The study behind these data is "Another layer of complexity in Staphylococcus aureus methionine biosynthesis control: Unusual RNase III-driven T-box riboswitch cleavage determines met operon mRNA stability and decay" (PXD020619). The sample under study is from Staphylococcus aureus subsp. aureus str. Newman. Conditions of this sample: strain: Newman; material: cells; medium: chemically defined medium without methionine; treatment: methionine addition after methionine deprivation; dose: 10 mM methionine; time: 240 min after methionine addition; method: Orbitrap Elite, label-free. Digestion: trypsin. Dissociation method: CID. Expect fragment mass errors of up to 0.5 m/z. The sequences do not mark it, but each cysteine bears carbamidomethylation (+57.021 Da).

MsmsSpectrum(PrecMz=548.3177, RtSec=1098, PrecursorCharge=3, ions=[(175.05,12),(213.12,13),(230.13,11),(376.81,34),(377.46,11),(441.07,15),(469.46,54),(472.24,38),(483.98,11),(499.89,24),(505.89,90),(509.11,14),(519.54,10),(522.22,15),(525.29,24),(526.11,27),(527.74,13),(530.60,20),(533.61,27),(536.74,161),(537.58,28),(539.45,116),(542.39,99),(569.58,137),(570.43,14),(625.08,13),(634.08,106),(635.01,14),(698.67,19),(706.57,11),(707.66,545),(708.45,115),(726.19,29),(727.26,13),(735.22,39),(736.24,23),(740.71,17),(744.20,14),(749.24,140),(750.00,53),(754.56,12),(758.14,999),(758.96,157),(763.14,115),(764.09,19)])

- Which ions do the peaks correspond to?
  505.89: b4+, 526.11: y9++, 569.58: y10++, 634.08: y11++, 707.66: y12++, 749.24: y13-NH3++ or y13-H2O++, 758.14: y13++, 763.14: b7+, 764.09: b7+ 13C

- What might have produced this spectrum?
  KTFESIGKPLPNRR
Confidence: 99%

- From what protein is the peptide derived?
  Dihydrofolate reductase (folA, P0A017), residues 46 to 59 (shared; other genes: 6).

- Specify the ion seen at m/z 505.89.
  m/z: 505.89 | Ion: b4+ | Description: the first 4 residues (KTFE), charge 1+

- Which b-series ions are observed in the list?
  b4 and b7.

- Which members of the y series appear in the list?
  y9, y10, y11, y12 and y13.